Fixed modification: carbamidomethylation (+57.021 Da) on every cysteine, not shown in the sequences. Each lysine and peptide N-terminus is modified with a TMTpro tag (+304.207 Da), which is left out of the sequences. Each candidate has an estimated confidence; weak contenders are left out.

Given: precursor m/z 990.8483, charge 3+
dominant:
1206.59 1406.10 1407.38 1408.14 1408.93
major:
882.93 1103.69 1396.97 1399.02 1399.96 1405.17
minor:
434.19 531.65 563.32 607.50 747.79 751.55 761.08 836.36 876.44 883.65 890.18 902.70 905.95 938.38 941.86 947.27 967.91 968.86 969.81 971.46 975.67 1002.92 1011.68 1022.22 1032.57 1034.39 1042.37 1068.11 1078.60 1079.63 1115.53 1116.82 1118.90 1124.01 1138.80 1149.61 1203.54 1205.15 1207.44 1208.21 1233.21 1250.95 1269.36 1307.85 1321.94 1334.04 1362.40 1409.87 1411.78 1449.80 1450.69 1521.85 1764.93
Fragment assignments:
- 607.50: y2 +RK
- 876.44: y5 +GPD
- 975.67: y6 +V
- 1149.61: y8 +SS
- 1250.95: y9 +T
- 1321.94: y10 +A
- 1449.80: y11 +Q
- 761.08: y12++ +A
- 1764.93: y14 +PF
- 882.93: y14++
- 947.27: y15++ +Q
- 1011.68: y16++ +E
- 1068.11: y17++ +L
- 1269.36: y21++
- 434.19: b1 +E
- 563.32: b2 +E
- 836.36: b5 +GSE
- 1078.60: b7 +LE
- 1206.59: b8 +Q
- 1521.85: b11 +PFA
- 902.70: b14-H2O++
- 1207.44: b8 M+1
First choice: EEGSELEQPFAQATSSVGPDRK
Match confidence: 99%
Mods: only the fixed ones; Elemental formula: C115[13C]14H206N30[15N]4O45; Explained intensity: 32%; Bond coverage: 14 of 21; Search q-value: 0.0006; Neutral mass: 2969.523 Da

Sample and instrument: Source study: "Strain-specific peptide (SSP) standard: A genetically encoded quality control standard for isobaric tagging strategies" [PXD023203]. Source organism: Mus musculus. Recorded for this sample: material: liver; mixed channels: liver from 8 mouse strains (129S1/SvImJ, A/J, C57BL/6J, CAST/EiJ, NOD/ShiLtJ, NZO/HlLtJ, PWK/PhJ, WSB/EiJ). Enzymatic digestion was performed using trypsin. The mass spectrometer used was Orbitrap Eclipse, with CID as the fragmentation method. Fragments were measured at unit resolution, so match them within 0.5 m/z.